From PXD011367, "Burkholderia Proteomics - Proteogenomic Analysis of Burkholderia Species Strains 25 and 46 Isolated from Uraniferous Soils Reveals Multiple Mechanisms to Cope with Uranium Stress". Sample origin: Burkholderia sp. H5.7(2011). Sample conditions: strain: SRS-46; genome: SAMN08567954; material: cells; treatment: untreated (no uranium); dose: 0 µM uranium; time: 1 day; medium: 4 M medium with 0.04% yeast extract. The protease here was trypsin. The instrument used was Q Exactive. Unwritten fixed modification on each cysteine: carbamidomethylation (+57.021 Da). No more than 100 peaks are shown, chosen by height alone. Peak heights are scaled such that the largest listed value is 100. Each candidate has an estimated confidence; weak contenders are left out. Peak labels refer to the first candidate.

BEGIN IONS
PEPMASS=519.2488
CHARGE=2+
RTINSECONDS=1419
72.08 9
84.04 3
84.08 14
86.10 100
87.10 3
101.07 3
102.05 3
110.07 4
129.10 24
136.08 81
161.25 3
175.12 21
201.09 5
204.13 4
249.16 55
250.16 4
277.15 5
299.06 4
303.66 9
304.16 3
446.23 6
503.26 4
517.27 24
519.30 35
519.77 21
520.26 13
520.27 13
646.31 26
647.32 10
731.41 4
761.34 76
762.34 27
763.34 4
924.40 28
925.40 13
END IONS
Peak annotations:
imm L/I: 86.10
imm Y: 136.08
y7: 761.34
a2: 249.16
y8: 924.40
y7 iso1: 762.34
y6: 646.31
y5: 517.27
y1: 175.12
y8 iso1: 925.40
y6 iso1: 647.32
y4: 446.23
b2: 277.15
internal-EA: 201.09
a2 iso1: 250.16
imm L/I iso1: 87.10
imm E-H2O: 84.04
imm E: 102.05
Leading candidate: IYDEAAAER 0.99
Chemical formula: C44H68N12O17
Precursor error: +0.5 ppm
Backbone bonds with an ion: 6 of 8
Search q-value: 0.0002
Precursor neutral mass: 1036.483 Da